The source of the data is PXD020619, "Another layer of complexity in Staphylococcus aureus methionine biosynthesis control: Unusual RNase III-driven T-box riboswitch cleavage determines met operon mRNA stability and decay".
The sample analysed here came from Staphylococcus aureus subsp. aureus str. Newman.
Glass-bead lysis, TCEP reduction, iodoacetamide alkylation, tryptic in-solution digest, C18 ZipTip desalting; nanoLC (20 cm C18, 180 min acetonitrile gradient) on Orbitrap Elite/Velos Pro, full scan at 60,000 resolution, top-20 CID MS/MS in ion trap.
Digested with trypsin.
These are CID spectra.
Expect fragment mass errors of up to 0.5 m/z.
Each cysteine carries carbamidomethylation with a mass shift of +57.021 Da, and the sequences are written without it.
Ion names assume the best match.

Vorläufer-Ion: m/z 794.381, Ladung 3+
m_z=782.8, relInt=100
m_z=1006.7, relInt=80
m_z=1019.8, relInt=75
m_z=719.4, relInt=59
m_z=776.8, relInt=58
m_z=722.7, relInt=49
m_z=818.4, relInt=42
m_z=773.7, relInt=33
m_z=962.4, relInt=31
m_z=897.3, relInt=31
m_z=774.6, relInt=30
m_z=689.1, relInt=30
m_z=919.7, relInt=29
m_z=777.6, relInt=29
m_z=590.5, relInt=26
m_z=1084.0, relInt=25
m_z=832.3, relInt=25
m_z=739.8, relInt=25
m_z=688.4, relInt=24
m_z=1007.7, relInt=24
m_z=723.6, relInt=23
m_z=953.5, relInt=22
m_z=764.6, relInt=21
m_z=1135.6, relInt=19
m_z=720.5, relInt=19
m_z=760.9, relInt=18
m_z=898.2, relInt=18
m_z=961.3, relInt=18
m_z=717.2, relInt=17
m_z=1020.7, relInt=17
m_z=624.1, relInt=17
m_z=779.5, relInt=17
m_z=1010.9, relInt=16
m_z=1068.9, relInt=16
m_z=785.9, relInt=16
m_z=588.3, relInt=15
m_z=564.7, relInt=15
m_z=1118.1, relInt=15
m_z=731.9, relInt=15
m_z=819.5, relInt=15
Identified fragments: 588.3 b(5) | 590.5 y(5) | 624.1 b(11)^2 | 688.4 b(12)^2 | 719.4 y(6) | 720.5 y(6) M+1 | 731.9 b(13)^2 | 773.7 b(14)-H2O^2 | 782.8 b(14)^2 | 818.4 y(7) | 819.5 y(7) M+1 | 832.3 b(15)^2 | 919.7 y(8) | 961.3 b(17)^2 | 962.4 y(17)^2 | 1006.7 y(9) | 1007.7 y(9) M+1 | 1019.8 y(18)^2 | 1068.9 b(19)^2 | 1084.0 y(19)^2 | 1118.1 b(20)^2 | 1135.6 y(10)
Leading candidate: TNKDESVEKNTESTVEETNVK (prob. 99%)
Elemental formula: C96H161N27O43 | Calculated mass: 2380.1242 Da | Share of listed intensity explained: 62% | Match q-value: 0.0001 | Protein match: Protein GrpE (grpE, A6QHC4) | Location: 2-22 | Species: Staphylococcus aureus | Precursor neutral mass: 2380.121 Da | Residues whose order the peaks leave open: T1-N2, S6-T11, T18-N19